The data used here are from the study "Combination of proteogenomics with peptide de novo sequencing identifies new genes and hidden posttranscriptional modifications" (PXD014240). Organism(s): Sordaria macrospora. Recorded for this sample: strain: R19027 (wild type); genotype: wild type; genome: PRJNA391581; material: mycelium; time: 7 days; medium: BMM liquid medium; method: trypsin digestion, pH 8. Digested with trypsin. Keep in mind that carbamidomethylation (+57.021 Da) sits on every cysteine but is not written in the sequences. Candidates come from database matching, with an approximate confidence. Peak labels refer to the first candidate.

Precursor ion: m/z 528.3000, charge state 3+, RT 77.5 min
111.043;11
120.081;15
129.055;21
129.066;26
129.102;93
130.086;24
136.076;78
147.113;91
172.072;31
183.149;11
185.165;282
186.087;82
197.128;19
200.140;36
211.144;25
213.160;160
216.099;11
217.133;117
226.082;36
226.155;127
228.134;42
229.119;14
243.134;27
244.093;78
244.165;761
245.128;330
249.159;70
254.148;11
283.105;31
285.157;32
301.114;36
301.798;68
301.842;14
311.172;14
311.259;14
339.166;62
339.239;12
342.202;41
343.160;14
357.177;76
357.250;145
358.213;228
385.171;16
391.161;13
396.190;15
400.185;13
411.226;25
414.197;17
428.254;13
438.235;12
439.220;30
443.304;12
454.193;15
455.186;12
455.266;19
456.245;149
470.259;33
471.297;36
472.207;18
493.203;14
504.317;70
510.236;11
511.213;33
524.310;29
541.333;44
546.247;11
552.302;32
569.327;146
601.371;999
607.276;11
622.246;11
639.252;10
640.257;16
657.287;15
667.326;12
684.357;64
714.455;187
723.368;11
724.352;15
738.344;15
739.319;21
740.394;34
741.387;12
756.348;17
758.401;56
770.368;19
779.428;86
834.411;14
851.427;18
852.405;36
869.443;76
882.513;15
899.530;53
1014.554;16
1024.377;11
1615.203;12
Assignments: 147.11 y1 +K, 244.17 y2 +P, 357.25 y3 +L, 504.32 y4 +F, 601.37 y5 +P, 714.46 y6 +L, 899.53 y8 +GQ, 1014.55 y9 +D, 213.16 b2 +VI, 342.20 b3 +E, 456.25 b4 +N, 569.33 b5 +L, 684.36 b6 +D, 869.44 b8 +GQ, 129.10 y1-H2O, 130.09 y1-NH3, 226.16 y2-H2O, 339.24 y3-H2O, 882.51 y8-NH3, 438.24 b4-H2O, 439.22 b4-NH3, 552.30 b5-NH3, 667.33 b6-NH3, 723.37 b7-H2O, 724.35 b7-NH3, 851.43 b8-H2O, 852.41 b8-NH3, 185.17 a2, 428.25 a4, 541.33 a5, 183.15 int. LP-CO, 186.09 int. GQ, 200.14 int. NL-CO, 211.14 int. LP, 216.10 int. EN-CO, 217.13 int. PF-CO, 226.08 int. EN-H2O, 228.13 int. NL, 229.12 int. LD, 243.13 int. IE, 244.09 int. EN, 245.13 int. PF, 301.11 int. DGQ, 339.17 int. IEN-H2O, 343.16 int. NLD, 357.18 int. IEN, 358.21 int. LPF, 400.19 int. NLDG, 414.20 int. LDGQ, 455.27 int. PFLP, 470.26 int. IENL, 471.30 int. LPFL, 472.21 int. ENLD, 120.08 Imm-F
Candidates:
#1 VIENLDGQLPFLPK | 0.99
Modified residues: none; Elemental formula: C74H119N17O21; Mass error: +1.0 ppm; Explained intensity: 84%; Backbone bonds with an ion: 11 of 13; Source protein: Mannose-6-phosphate isomerase (SMACR_09165, A0A8S8ZWY9); Location: 87-100; Organism: Sordaria macrospora